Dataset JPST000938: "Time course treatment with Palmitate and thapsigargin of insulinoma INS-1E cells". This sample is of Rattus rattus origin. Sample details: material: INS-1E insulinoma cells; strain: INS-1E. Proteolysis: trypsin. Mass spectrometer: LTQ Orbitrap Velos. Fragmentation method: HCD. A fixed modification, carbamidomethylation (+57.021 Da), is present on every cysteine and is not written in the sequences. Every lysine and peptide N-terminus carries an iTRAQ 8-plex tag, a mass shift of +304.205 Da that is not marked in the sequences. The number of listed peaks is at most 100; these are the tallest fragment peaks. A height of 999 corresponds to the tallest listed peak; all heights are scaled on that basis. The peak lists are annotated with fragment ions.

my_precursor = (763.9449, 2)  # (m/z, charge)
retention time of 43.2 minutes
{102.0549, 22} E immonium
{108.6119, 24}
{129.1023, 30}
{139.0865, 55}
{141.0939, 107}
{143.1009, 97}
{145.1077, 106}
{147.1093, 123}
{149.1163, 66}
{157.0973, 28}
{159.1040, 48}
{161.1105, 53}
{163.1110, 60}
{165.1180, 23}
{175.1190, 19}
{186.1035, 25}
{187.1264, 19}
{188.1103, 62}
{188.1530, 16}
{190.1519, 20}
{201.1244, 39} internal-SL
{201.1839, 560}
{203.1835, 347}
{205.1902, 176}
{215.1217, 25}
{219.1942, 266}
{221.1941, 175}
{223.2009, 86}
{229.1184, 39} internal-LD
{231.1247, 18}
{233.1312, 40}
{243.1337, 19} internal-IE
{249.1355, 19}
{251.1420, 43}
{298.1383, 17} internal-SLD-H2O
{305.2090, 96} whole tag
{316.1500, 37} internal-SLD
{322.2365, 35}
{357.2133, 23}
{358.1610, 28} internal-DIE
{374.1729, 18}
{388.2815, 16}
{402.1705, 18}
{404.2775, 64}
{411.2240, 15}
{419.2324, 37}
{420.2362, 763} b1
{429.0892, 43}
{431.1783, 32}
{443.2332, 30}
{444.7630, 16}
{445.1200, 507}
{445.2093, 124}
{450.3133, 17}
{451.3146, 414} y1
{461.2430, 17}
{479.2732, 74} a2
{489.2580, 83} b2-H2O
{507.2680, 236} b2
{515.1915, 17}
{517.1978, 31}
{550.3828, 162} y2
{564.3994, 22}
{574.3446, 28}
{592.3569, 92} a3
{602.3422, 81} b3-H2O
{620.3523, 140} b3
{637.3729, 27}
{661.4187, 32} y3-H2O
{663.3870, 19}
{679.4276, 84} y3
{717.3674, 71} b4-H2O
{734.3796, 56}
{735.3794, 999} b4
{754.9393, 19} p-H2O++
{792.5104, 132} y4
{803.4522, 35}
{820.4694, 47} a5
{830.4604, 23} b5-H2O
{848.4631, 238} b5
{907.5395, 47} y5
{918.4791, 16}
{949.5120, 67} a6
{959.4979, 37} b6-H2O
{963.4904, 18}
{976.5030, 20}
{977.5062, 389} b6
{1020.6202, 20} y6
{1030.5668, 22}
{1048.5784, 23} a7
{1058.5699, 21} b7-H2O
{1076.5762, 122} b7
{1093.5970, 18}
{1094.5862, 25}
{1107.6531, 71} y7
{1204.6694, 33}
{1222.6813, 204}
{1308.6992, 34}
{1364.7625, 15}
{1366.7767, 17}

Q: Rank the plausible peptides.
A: DSLDIEVK 0.99